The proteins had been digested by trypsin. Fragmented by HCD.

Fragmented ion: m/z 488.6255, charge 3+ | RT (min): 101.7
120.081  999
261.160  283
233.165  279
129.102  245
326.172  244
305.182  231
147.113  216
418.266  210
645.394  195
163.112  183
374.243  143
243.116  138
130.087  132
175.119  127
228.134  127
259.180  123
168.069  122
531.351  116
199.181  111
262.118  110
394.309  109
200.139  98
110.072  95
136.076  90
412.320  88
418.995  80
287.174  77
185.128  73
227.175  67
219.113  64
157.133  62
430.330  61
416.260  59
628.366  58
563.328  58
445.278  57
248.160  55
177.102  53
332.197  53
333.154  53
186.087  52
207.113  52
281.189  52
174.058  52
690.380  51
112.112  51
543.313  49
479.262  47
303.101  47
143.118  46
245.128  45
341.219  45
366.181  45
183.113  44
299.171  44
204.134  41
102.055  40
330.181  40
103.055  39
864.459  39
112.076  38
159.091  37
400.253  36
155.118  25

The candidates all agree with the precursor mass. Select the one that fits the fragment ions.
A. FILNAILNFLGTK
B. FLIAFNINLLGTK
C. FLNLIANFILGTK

FLIAFNINLLGTK, choice B. The matched b and y ions number 6 for A, 9 for B and 6 for C.

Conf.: 0.99
Peak assignments:
ion	m/z
imm F	120.081
y1-H2O	129.102
y1-NH3	130.087
y1	147.113
int(IA-CO)	157.133
int(IA)	185.128
int(LI-CO)	199.181
int(NI-CO)	200.139
int(AF)	219.113
int(LI)	227.175
int(NI)	228.134
a2	233.165
y2	248.160
b2	261.160
int(FN)	262.118
y3-H2O	287.174
y3	305.182
int(IAF)	332.197
int(AFN)	333.154
int(INL)	341.219
b3	374.243
y4-H2O	400.253
y4	418.266
b4	445.278
y5	531.351
y6-NH3	628.366
y6	645.394